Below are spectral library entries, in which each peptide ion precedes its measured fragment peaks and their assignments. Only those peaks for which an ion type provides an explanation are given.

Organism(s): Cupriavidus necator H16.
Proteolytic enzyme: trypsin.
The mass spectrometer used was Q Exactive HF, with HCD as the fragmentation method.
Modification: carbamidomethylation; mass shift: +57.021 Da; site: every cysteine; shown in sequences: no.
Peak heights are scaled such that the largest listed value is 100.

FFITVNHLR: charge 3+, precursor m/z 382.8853
* 86.097=29 [immonium L/I]
* 110.072=2 [immonium H]
* 120.081=100 [immonium F]
* 173.129=8 [int. TV-28]
* 175.119=5 [y1]
* 187.144=6 [int. IT-28]
* 197.129=3 [int. IT-18]
* 201.124=3 [int. TV]
* 215.139=4 [int. IT]
* 233.165=14 [int. FI-28]
* 261.160=3 [int. FI]
* 267.149=20 [a2]
* 270.156=3 [y4^2+]
* 288.203=3 [y2]
* 295.144=4 [b2]
* 311.176=1 [y5-17^2+]
* 319.690=5 [y5^2+]
* 344.197=1 [int. FIT-18]
* 361.208=1 [y6-18^2+]
* 361.701=1 [y6-17^2+]
* 362.206=1 [int. FIT]
* 370.214=13 [y6^2+]
* 417.751=1 [y7-18^2+]
* 425.262=4 [y3]
* 426.756=6 [y7^2+]
* 522.278=2 [y4-17]
* 539.305=16 [y4]
* 621.347=1 [y5-17]
* 638.373=13 [y5]
* 722.395=3 [b6]
* 739.421=23 [y6]
ID confidence: near certain

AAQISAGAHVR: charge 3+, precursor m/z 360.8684
* 84.045=25 [immonium Q-17]
* 86.097=100 [immonium L/I]
* 101.072=28 [immonium Q]
* 110.072=19 [immonium H]
* 115.087=61 [a2]
* 143.082=32 [b2]
* 175.119=23 [y1]
* 200.103=9 [int. AGA]
* 270.157=19 [y5^2+]
* 349.190=37 [y7^2+]
* 539.306=23 [y5]
* 610.343=18 [y6]
* 697.374=49 [y7]
ID confidence: near certain

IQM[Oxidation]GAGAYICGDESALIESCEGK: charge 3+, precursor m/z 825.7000
* 173.056=8 [int. GD]
* 204.134=18 [y2]
* 218.060=9 [int. CG]
* 242.150=15 [b2]
* 245.077=8 [int. DE]
* 315.166=8 [y3-18]
* 333.086=38 [int. CGD]
* 333.177=11 [y3]
* 404.160=8 [int. QM[Oxidation]GA]
* 446.170=9 [int. ICGD]
* 462.129=25 [int. CGDE]
* 493.207=22 [y4]
* 517.244=14 [b5]
* 580.240=64 [y5]
* 581.304=7 [b7-64]
* 645.302=37 [b7]
* 691.272=16 [y6-18]
* 709.282=100 [y6]
* 744.368=12 [b8-64]
* 790.354=11 [b8-18]
* 791.346=11 [b8-17]
* 808.366=55 [b8]
* 822.366=99 [y7]
* 921.450=45 [b9]
* 935.450=65 [y8]
* 1006.488=37 [y9]
* 1081.481=12 [b10]
* 1093.520=40 [y10]
* 1222.562=12 [y11]
* 1394.611=26 [y13]
* 1554.643=16 [y14]
ID confidence: near certain

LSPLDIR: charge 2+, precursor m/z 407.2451
* 70.066=23 [immonium P]
* 86.097=100 [immonium L/I]
* 88.040=4 [immonium D]
* 173.129=14 [a2]
* 175.119=7 [y1]
* 183.149=7 [int. PL-28]
* 201.124=11 [b2]
* 211.144=3 [int. PL]
* 288.203=27 [y2]
* 307.187=47 [y5^2+]
* 326.171=5 [int. PLD]
* 350.703=2 [y6^2+]
* 403.230=9 [y3]
* 516.314=6 [y4]
* 613.367=9 [y5]
ID confidence: near certain

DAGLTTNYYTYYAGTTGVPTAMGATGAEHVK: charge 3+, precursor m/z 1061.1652
* 244.093=29 [b3]
* 252.134=3 [int. PTA-18]
* 270.145=4 [int. PTA]
* 329.182=9 [a4]
* 357.177=9 [b4]
* 383.240=3 [y3]
* 428.180=3 [int. YYT]
* 440.216=3 [b5-18]
* 458.225=7 [b5]
* 541.262=4 [b6-18]
* 635.317=24 [y13^2+]
* 640.341=6 [y6]
* 741.391=6 [y7]
* 812.427=4 [y8]
* 819.357=2 [b8-17]
* 836.380=5 [b8]
* 869.449=16 [y9]
* 1000.491=10 [y10]
* 1071.527=8 [y11]
* 1082.479=2 [b10-18]
* 1172.572=5 [y12]
* 1173.565=5 [y23^2+]
* 1245.541=3 [b11-18]
* 1251.617=6 [y13-18]
* 1263.549=4 [b11]
* 1269.627=100 [y13]
* 1368.702=3 [y14]
* 1413.158=2 [y27^2+]
* 1425.717=11 [y15]
* 1526.763=7 [y16]
* 1627.814=3 [y17]
* 1684.833=9 [y18]
* 1755.869=7 [y19]
* 1918.931=3 [y20]
ID confidence: near certain

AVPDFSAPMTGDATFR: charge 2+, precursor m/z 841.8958
* 120.081=4 [immonium F]
* 143.118=9 [a2]
* 171.113=5 [b2]
* 175.119=5 [y1]
* 185.092=4 [int. PD-28]
* 213.087=32 [int. PD]
* 360.155=18 [int. PDF]
* 447.187=9 [int. PDFS]
* 494.272=10 [y4]
* 498.234=4 [y9^2+]
* 518.225=11 [int. PDFSA]
* 666.321=5 [y6]
* 756.842=8 [y14^2+]
* 767.372=6 [y7]
* 995.462=100 [y9]
* 1066.499=17 [y10]
* 1153.531=21 [y11]
* 1300.599=8 [y12]
* 1415.621=6 [y13]
* 1512.679=8 [y14]
ID confidence: near certain